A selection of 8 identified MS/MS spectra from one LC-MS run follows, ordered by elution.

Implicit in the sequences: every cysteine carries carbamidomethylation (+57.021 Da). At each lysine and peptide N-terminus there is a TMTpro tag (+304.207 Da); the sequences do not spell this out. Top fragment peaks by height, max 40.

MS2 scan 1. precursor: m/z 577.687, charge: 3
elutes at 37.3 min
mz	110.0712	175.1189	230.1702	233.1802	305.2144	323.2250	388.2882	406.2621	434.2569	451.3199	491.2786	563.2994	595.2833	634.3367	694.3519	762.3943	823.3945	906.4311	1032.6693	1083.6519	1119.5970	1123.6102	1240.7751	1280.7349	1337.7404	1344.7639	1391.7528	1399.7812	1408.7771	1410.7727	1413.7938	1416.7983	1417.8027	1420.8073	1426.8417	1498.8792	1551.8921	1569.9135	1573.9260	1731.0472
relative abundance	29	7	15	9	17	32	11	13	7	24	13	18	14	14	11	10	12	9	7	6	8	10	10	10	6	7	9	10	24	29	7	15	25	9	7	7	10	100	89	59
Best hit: ADIKEDK
Estimated confidence: probable
Runners-up: n/a
Backbone bonds with an ion: 2 of 6
Observed mass: 1730.039 Da
Peak identities: tag ion = 305.2144, y1 = 451.3199, b2 = 491.2786, y5 = 1240.7751, b6 = 1280.7349, p = 1731.0472
Probably co-isolated: EEAQM(ox)EVEQYR/3 at m/z 577.94, with y1 = 175.1189, b2 = 563.2994, y4 = 595.2833, b3 = 634.3367, y5 = 694.3519, b4 = 762.3943, y6 = 823.3945

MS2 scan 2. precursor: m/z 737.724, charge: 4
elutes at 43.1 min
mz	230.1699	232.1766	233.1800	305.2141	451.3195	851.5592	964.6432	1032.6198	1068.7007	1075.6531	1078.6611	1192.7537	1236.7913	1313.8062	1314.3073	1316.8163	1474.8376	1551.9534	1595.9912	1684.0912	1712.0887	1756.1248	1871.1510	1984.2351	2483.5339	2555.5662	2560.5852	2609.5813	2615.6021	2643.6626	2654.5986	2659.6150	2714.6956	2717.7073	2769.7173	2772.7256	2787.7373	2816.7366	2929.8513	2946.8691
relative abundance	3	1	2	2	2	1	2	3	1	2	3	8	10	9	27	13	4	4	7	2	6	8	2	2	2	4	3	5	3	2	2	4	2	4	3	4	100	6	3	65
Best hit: KNILDSKPAANKK
Estimated confidence: probable
Runners-up: n/a
Backbone bonds with an ion: 7 of 12
Source protein: Coronin (Coro1c, A6J220)
Observed mass: 2946.867 Da
Peak identities: tag ion = 305.2141, y1 = 451.3195, b2 = 851.5592, b3 = 964.6432, y4 = 1068.7007, b5 = 1192.7537, y6 = 1236.7913, a7 = 1684.0912, b7 = 1712.0887, y8 = 1756.1248, y9 = 1871.1510, y10 = 1984.2351

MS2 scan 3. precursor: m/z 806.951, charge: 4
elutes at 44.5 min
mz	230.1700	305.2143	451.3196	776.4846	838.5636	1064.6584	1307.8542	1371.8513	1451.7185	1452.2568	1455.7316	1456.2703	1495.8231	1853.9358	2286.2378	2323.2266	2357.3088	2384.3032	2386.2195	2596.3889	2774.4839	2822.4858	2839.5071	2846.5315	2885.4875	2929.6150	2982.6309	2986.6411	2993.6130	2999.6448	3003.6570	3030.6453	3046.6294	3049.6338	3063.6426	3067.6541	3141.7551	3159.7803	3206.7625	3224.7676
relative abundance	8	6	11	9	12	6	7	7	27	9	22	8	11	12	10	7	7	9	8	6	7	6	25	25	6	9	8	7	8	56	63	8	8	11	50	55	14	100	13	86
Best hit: TKPEASGTDNEDKVM(ox)EIK
Estimated confidence: probable
Runners-up: n/a
Backbone bonds with an ion: 6 of 17
Observed mass: 3223.775 Da
Peak identities: tag ion = 305.2143, y1 = 451.3196, y4-CH4SO = 776.4846, b2 = 838.5636, b4 = 1064.6584, y6-CH4SO = 1307.8542, y6 = 1371.8513, b9 = 1495.8231, b12 = 1853.9358, b13 = 2286.2378, y16-CH4SO = 2323.2266, b17 = 2774.4839, p = 3224.7676

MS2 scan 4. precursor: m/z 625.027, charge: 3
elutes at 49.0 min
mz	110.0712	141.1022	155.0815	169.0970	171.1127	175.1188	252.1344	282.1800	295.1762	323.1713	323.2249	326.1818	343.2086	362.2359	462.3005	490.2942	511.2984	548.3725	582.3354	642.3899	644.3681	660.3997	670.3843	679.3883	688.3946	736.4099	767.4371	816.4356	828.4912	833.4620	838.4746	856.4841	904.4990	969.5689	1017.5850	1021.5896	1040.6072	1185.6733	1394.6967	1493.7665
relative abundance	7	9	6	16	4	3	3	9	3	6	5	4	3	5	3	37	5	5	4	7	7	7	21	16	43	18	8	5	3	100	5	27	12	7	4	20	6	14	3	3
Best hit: GQPTPALAPGPAPAPAR
Estimated confidence: secure
Runners-up: n/a
Backbone bonds with an ion: 12 of 16
Source protein: DnaJ homolog subfamily B member 6 (Dnajb6, Q6AYU3)
Observed mass: 1872.059 Da
Peak identities: internal-PA-CO = 141.1022, internal-PG = 155.0815, internal-PA = 169.0970, y1 = 175.1188, internal-PGP = 252.1344, internal-PAL = 282.1800, internal-APGP = 323.1713, y3-NH3 = 326.1818, y3 = 343.2086, b1 = 362.2359, a2 = 462.3005, b2 = 490.2942, y5 = 511.2984, y6 = 582.3354, a4 = 660.3997, b4-H2O = 670.3843, y7 = 679.3883, b4 = 688.3946, y8 = 736.4099, b5-H2O = 767.4371, y9-NH3 = 816.4356, a6 = 828.4912, y9 = 833.4620, b6-H2O = 838.4746, b6 = 856.4841, y10 = 904.4990, b7 = 969.5689, y11 = 1017.5850, b8 = 1040.6072, y13 = 1185.6733

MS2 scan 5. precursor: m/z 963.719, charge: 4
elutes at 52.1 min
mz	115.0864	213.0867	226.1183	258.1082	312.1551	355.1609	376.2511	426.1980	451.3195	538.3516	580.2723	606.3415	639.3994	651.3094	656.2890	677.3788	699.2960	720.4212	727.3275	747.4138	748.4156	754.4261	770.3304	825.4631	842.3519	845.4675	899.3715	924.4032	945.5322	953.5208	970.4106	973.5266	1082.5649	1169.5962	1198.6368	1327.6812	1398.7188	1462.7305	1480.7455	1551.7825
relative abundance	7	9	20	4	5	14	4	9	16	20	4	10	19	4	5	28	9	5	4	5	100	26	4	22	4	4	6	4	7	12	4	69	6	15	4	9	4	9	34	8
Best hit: ATEAAPQPQEASGEAEATEQAPDVSEQADTSK
Estimated confidence: secure
Runners-up: n/a
Backbone bonds with an ion: 19 of 31
Source protein: Cell cycle and apoptosis regulator 2 (Ccar2, F1LM55)
Observed mass: 3850.847 Da
Peak identities: internal-PD = 213.0867, internal-PQ = 226.1183, internal-QE = 258.1082, internal-PDV = 312.1551, internal-PQE = 355.1609, b1 = 376.2511, internal-PQEA = 426.1980, y1 = 451.3195, y2 = 538.3516, internal-PQPQE = 580.2723, b3 = 606.3415, y3 = 639.3994, internal-PQPQEA = 651.3094, internal-PDVSEQ = 656.2890, b4 = 677.3788, a5 = 720.4212, b5 = 748.4156, y4 = 754.4261, y5 = 825.4631, b6 = 845.4675, a7 = 945.5322, y6 = 953.5208, b7 = 973.5266, y7 = 1082.5649, y8 = 1169.5962, b9 = 1198.6368, b10 = 1327.6812, b11 = 1398.7188, y11-H2O = 1462.7305, y11 = 1480.7455, y12 = 1551.7825

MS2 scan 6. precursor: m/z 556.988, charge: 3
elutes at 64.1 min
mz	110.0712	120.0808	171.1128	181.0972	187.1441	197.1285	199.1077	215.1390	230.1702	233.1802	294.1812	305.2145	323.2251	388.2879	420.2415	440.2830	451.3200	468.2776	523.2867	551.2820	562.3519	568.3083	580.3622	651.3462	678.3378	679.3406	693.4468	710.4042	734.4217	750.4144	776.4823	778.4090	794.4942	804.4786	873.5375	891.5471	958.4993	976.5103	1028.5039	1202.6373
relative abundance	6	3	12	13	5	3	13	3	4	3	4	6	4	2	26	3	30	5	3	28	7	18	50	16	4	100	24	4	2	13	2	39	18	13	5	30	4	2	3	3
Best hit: DMQVPTIEK
Estimated confidence: secure
Runners-up: n/a
Backbone bonds with an ion: 8 of 8
Source protein: Protein piccolo (Pclo, Q9JKS6)
Observed mass: 1667.942 Da
Peak identities: internal-PT-CO = 171.1128, internal-PT-H2O = 181.0972, internal-TI-CO = 187.1441, internal-VP = 197.1285, internal-PT = 199.1077, internal-TI = 215.1390, tag ion = 305.2145, b1 = 420.2415, y1 = 451.3200, a2 = 523.2867, b2 = 551.2820, y2-H2O = 562.3519, y2 = 580.3622, a3 = 651.3462, b3 = 679.3406, y3 = 693.4468, a4 = 750.4144, y4-H2O = 776.4823, b4 = 778.4090, y4 = 794.4942, y5-H2O = 873.5375, y5 = 891.5471, b6-H2O = 958.4993, b6 = 976.5103

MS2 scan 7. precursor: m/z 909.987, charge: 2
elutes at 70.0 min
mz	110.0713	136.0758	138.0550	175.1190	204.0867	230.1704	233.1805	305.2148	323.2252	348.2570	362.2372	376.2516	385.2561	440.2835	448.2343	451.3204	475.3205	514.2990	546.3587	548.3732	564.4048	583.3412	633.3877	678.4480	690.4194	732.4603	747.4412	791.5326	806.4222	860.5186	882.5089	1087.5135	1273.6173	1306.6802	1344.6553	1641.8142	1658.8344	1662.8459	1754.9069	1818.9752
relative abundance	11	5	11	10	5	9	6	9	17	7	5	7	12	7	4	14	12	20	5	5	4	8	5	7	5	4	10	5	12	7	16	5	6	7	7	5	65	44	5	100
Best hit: GLASVQWSGDEPLR
Estimated confidence: secure
Runners-up: n/a
Backbone bonds with an ion: 9 of 13
Observed mass: 1817.959 Da
Peak identities: y1 = 175.1190, tag ion = 305.2148, b1 = 362.2372, y3 = 385.2561, b2 = 475.3205, y4 = 514.2990, b3 = 546.3587, b4 = 633.3877, b5 = 732.4603, b6 = 860.5186, y9 = 1087.5135, y11 = 1273.6173, y12 = 1344.6553, p = 1818.9752

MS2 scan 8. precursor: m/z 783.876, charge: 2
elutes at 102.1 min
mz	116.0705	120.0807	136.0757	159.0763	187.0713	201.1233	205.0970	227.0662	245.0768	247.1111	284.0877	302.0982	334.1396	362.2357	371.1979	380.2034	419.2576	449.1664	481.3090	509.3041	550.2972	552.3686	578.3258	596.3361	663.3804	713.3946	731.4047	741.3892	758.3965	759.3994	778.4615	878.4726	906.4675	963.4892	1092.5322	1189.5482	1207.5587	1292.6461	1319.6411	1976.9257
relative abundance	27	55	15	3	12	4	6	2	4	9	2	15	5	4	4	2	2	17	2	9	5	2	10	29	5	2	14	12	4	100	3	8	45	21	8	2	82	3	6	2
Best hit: GFSYFGEDLMP
Estimated confidence: secure
Runners-up: n/a
Backbone bonds with an ion: 10 of 10
Source protein: Protein kinase C epsilon type (Prkce, P09216)
Observed mass: 1565.737 Da
Peak identities: y1 = 116.0705, F immonium = 120.0807, Y immonium = 136.0757, internal-GE-CO = 159.0763, internal-GE = 187.0713, internal-FG = 205.0970, internal-ED-H2O = 227.0662, internal-ED = 245.0768, y2 = 247.1111, internal-GED-H2O = 284.0877, internal-GED = 302.0982, internal-FGE = 334.1396, b1 = 362.2357, internal-FGED = 449.1664, a2 = 481.3090, b2 = 509.3041, b3-H2O = 578.3258, b3 = 596.3361, a4 = 731.4047, b4-H2O = 741.3892, b4 = 759.3994, a5 = 878.4726, b5 = 906.4675, b6 = 963.4892, b7 = 1092.5322, b8-H2O = 1189.5482, b8 = 1207.5587

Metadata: Organism: Rattus norvegicus. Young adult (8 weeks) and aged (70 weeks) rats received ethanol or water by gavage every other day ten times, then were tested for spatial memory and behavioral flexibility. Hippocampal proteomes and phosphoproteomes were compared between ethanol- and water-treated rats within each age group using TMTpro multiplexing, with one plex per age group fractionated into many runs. Sample details: material: hippocampus; time: aged (70 weeks old at start); tmt mix: ethanol gavage and water gavage rats; fraction: 1. Proteins were digested with trypsin. The peptides were measured on Q Exactive HF.